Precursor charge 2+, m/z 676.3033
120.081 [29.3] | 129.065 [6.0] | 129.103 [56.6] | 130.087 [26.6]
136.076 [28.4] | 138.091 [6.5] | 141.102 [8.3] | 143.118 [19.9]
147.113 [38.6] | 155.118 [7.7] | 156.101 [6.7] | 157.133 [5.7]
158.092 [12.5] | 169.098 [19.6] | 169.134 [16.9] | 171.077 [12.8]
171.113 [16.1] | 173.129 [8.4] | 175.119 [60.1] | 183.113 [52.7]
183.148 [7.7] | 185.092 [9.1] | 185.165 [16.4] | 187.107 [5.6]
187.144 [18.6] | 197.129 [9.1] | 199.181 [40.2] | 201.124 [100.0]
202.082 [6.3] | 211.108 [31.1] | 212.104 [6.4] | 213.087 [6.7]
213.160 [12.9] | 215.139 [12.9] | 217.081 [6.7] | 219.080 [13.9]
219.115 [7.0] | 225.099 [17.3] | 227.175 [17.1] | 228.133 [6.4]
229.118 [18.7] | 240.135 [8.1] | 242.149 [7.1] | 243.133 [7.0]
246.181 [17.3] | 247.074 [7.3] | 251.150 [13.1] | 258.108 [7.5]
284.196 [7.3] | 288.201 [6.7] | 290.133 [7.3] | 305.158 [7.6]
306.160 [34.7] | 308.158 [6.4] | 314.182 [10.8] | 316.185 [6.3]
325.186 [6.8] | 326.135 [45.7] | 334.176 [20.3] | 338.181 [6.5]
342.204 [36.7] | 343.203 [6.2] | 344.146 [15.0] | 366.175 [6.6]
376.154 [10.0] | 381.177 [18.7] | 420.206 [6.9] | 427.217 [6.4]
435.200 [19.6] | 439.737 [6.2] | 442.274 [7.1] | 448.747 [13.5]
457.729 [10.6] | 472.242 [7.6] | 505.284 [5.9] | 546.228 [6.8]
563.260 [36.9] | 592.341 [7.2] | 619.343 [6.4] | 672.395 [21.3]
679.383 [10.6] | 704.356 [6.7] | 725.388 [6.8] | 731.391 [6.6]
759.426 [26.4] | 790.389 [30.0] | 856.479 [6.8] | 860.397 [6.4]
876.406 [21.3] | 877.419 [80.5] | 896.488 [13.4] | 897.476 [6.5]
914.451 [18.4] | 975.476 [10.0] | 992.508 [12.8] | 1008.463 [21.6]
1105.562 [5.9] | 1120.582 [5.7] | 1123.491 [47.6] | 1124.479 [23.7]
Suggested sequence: EVDMSNIQEMR
Probability: 99%
Elemental formula: C53H90N16O21S2
Precursor error: +0.9 ppm
Intensity explained: 34%
Backbone bonds with an ion: 8 of 10
Protein's organism: Mus musculus
Neutral mass: 1350.592 Da
Peptide ends: one end was not made by the enzyme
Stretches of unproven order: E1-V2, N6-I7
Labelled peaks: 175.119 [y1], 306.160 [y2], 435.200 [y3], 563.260 [y4], 790.389 [y6], 877.419 [y7], 1008.463 [y8], 1123.491 [y9], 229.118 [b2], 344.146 [b3], 158.092 [y1-NH3], 546.228 [y4-NH3], 860.397 [y7-NH3], 211.108 [b2-H2O], 326.135 [b3-H2O], 201.124 [a2]

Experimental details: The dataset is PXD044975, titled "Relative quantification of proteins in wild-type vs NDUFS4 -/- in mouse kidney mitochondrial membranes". Biological source: Mus musculus. Sample conditions: material: kidney mitochondrial membranes; genotype: wild type; health: healthy; time: age 4-5 weeks. The protease here was trypsin. Note that the data were acquired on Q Exactive HF with HCD fragmentation.